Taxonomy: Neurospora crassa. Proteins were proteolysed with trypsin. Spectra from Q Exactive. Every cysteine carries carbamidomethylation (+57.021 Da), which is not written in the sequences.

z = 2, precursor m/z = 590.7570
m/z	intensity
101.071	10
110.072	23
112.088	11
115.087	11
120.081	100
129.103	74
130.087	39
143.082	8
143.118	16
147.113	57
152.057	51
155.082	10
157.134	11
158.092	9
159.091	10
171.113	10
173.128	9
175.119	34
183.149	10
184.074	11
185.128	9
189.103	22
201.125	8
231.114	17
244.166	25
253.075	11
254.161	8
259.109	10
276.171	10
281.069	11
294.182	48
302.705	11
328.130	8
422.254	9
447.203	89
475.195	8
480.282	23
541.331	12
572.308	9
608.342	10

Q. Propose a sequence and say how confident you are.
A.
1. (pyro)-QFS(ph)FQSVFK, 0.99

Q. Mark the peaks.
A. y1 = 147.113, y2 = 294.182, y4 = 480.282, y5 = 608.342, b2 = 259.109, y1-H2O = 129.103, y1-NH3 = 130.087, y2-H2O = 276.171, b3-H3PO4 = 328.130, b4-H3PO4 = 475.195, a2 = 231.114, imm. Q = 101.071, imm. F = 120.081

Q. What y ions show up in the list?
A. y1, y2, y4 and y5.

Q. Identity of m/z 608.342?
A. The ion at m/z 608.342 is y5, corresponding to the last 5 residues (QSVFK), charge 1+.

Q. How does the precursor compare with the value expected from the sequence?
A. Calculated m/z: 590.7574; error: -0.6 ppm.

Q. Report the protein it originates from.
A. DUF803 domain membrane protein (NCU04457, Q7RYF0), residues 584 to 592.